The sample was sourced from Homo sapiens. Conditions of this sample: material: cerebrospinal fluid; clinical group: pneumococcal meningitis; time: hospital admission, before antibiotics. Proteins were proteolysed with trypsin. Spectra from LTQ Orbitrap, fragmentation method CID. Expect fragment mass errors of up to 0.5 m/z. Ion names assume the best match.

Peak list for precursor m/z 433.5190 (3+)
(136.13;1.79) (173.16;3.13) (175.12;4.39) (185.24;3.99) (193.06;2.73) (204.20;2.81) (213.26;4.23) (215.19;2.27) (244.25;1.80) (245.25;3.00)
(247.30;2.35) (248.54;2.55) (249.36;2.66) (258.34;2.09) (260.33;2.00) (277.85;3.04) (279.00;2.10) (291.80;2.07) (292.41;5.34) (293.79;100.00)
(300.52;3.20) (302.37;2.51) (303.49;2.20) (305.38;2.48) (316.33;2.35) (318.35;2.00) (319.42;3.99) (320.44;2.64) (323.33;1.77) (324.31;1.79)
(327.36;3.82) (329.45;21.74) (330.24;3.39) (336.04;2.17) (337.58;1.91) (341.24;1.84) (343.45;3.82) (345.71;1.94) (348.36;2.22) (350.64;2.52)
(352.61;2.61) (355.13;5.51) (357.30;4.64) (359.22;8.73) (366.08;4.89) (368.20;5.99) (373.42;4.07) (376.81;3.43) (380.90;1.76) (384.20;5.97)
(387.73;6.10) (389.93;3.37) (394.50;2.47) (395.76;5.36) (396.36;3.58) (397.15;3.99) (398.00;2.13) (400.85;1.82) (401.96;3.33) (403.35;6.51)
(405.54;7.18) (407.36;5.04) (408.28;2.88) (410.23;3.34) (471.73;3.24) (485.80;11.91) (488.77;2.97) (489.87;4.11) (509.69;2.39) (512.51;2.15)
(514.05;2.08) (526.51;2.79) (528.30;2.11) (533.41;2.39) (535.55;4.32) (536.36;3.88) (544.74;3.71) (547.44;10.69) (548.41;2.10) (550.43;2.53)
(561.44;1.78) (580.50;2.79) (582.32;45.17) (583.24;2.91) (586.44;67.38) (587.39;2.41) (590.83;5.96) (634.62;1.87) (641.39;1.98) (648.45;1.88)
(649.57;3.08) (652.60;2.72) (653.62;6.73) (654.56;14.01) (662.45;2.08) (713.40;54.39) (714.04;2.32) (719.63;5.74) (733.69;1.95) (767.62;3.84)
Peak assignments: y1 175.12 | y3 329.45 | y5 586.44 | y5^2+ 293.79 | y6^2+ 359.22 | b4 582.32 | b5 713.40 | b7^2+ 485.80 | b4 13C 583.24 | y5 13C 587.39
What it could be:
#1 RDYFMPC[Carbamidomethyl]PGR - very strong
Modified residues: carbamidomethylation on C7
Chemical formula: C56H83N17O15S2
Share of listed intensity explained: 51%
Bond coverage: 4 of 9